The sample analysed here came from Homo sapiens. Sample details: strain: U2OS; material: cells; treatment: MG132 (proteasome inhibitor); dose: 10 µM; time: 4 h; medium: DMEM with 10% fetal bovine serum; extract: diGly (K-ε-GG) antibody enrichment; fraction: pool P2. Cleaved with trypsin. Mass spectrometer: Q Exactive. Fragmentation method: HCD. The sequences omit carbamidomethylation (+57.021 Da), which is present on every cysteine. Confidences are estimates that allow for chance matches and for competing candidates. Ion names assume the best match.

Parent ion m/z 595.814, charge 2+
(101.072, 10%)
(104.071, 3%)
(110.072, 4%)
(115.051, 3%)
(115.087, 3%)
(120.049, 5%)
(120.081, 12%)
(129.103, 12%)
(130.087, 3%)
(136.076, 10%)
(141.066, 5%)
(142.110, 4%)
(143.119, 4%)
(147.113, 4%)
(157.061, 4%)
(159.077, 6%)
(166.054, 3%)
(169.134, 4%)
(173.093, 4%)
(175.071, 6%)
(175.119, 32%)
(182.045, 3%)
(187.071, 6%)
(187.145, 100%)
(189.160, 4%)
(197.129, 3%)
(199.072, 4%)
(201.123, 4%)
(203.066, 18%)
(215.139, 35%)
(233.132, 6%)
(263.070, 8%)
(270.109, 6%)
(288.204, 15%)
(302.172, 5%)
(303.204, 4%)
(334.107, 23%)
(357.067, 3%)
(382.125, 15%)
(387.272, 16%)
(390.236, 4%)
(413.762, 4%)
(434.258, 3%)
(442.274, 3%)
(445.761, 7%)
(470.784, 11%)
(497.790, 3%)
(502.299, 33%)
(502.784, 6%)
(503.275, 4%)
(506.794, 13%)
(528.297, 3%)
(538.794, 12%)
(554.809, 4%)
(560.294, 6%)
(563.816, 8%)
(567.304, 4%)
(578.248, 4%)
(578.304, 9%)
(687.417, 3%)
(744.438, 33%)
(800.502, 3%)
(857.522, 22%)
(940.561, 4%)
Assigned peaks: 175.119 (y1), 288.204 (y2), 387.272 (y3), 502.299 (y4), 744.438 (y5), 857.522 (y6), 502.784 (y7++), 560.294 (y8++), 187.071 (b2), 334.107 (b3), 940.561 (y7-CH4SO), 470.784 (y7-CH4SO++), 528.297 (y8-CH4SO++), 270.109 (b3-CH4SO), 159.077 (a2), 563.816 (prec-CH4SO++)
Candidates:
  ADM[Oxidation]LK[GG]DVIR (0.99)
Chemical formula: C49H87N15O17S
Monoisotopic mass: 1189.6125 Da
Share of listed intensity explained: 37%
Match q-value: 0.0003
Protein match: Melanoma-associated antigen D4 (MAGED4, Q96JG8)
Position in protein: 437-445
Species: Homo sapiens